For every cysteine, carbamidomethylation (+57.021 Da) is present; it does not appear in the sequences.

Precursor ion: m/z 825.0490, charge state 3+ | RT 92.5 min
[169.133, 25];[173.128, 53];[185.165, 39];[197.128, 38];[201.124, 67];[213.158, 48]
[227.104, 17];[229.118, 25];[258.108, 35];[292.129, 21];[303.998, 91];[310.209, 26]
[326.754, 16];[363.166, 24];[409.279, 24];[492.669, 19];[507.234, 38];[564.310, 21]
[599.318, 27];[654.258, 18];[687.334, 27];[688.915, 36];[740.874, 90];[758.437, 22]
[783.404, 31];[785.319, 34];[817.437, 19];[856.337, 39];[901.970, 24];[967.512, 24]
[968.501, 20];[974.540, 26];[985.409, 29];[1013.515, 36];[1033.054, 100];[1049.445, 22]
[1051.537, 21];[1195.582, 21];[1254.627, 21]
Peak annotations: [(507.234, "y4"), (654.258, "y5"), (785.319, "y6"), (856.337, "y7"), (985.409, "y8"), (213.158, "b2"), (1013.515, "b9"), (1049.445, "y9-CH4SO"), (185.165, "a2"), (363.166, "internal AYQ")]
Peptide call: LVVTQEDVELAYQEAMM[Oxidation]NM[Oxidation]AR [80%] / LVVTQEDVELAYQEAM[Oxidation]MNM[Oxidation]AR [10%]

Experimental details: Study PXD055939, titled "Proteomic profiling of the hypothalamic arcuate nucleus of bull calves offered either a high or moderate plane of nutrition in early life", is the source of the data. Taxon: Bos taurus. Experimental condition: material: hypothalamic arcuate nucleus. The sample was digested using trypsin. Note that the data were acquired on Q Exactive HF with HCD fragmentation.